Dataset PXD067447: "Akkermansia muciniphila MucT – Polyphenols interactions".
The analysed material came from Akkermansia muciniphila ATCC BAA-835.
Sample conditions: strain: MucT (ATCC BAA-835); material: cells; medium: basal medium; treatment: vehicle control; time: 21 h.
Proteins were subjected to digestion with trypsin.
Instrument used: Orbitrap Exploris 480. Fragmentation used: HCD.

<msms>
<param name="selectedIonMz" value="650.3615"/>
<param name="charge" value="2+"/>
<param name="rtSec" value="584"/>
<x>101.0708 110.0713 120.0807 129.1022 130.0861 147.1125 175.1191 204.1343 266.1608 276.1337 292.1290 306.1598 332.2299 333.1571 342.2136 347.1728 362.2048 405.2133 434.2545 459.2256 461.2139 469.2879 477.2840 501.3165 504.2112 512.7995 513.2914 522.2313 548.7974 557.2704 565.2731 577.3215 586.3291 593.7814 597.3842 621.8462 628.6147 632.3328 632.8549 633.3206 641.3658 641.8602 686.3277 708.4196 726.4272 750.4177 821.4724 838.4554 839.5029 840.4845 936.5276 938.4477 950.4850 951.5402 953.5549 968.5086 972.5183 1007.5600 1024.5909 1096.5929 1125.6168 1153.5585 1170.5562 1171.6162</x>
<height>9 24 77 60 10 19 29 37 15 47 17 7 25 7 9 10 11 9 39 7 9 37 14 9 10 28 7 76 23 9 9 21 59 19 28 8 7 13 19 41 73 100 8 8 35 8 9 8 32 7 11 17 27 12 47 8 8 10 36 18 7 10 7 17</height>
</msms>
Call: GAFANLEKHKGK
ID confidence: 0.99
Elemental formula: C58H94N18O16
Mass error: -0.8 ppm
Explained intensity: 61%
Bond coverage: 11 of 11
Protein: Beta-galactosidase (Amuc_1686, B2UM60)
Residues: 246-257
Taxon: Akkermansia muciniphila
Neutral mass: 1298.708 Da
What each peak is: 101.0708 = a2 | 110.0713 = imm H | 120.0807 = imm F | 129.1022 = y1-H2O | 130.0861 = y1-NH3 | 147.1125 = y1 | 204.1343 = y2 | 266.1608 = int KH | 276.1337 = b3 | 332.2299 = y3 | 333.1571 = int FAN | 347.1728 = b4 | 461.2139 = b5 | 469.2879 = y4 | 477.2840 = y8++ | 512.7995 = y9++ | 548.7974 = b10++ | 557.2704 = b6-NH3 | 577.3215 = y10-H2O++ | 586.3291 = y10++ | 597.3842 = y5 | 621.8462 = y11++ | 641.3658 = p-H2O++ | 708.4196 = y6-H2O | 726.4272 = y6 | 839.5029 = y7 | 936.5276 = y8-NH3 | 950.4850 = b9-H2O | 953.5549 = y8 | 968.5086 = b9 | 1007.5600 = y9-NH3 | 1024.5909 = y9 | 1096.5929 = b10